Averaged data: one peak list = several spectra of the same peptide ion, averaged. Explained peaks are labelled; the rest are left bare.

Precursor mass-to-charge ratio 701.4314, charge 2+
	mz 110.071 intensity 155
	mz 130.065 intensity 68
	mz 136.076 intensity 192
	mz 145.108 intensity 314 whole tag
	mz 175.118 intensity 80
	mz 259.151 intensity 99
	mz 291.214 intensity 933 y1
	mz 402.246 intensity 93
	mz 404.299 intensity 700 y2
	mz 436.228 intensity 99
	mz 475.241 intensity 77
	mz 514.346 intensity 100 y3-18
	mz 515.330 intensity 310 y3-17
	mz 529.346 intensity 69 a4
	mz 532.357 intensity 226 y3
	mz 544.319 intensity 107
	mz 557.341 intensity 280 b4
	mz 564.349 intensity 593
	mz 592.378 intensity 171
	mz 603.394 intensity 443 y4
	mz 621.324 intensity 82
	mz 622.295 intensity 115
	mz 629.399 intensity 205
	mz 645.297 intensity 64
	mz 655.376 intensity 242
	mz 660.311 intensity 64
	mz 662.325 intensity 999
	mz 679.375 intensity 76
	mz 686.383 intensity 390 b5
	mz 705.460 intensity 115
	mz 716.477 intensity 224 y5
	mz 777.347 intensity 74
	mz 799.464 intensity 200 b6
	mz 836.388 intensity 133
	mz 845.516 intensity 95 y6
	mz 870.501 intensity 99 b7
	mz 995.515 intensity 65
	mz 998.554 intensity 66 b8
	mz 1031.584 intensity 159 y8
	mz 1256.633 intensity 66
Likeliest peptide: (+144.10)-LIGEELAQLK(+144.10) - almost certain, 99%
Elemental formula: C58[13C]6H112N14[15N]2O18
Monoisotopic mass: 1400.8483 Da
Intensity explained: 53%
Stretches of unproven order: L1-I2, G3-E4

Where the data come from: The sample was prepared from Plasmodium falciparum. The fragmentation method was HCD.